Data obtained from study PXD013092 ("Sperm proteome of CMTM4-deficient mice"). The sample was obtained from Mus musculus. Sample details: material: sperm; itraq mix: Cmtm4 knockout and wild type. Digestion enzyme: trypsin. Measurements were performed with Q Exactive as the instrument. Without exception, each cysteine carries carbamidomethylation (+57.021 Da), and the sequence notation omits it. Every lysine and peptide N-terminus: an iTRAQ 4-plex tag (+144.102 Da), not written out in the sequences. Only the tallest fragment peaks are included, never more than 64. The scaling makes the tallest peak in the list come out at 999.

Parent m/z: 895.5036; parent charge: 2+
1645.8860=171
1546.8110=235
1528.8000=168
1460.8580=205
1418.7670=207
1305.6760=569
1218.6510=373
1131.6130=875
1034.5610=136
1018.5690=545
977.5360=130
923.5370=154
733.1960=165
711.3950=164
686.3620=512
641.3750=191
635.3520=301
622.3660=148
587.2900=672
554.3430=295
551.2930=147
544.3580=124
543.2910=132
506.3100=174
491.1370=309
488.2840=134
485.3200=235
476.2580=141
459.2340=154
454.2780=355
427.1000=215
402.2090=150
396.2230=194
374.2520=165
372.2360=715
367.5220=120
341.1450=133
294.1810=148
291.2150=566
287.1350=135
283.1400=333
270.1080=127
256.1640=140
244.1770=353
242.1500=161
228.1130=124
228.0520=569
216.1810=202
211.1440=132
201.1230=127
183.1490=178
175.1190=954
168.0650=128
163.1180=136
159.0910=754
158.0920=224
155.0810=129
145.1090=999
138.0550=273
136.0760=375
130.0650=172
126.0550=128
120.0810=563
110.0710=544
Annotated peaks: 175.1190: y1; 488.2840: y4; 977.5360: y8; 1034.5610: y9; 1131.6130: y10; 1218.6510: y11; 1305.6760: y12; 1418.7670: y13; 1546.8110: y14; 244.1770: b1; 372.2360: b2; 485.3200: b3; 158.0920: y1-NH3; 287.1350: y2-NH3; 1528.8000: y14-H2O; 554.3430: b4-H2O; 641.3750: b5-H2O; 216.1810: a1; 283.1400: int. PGQ; 396.2230: int. PGQL; 543.2910: int. PGQLF; 120.0810: imm F; 145.1090: intact tag
Best hit: VQLSSPGQLFTALER (prob. 99%)
PTMs: only the fixed ones
Chemical formula: C77[13C]3H132N21[15N]O24
Calculated mass: 1788.9856 Da
Precursor error: +3.9 ppm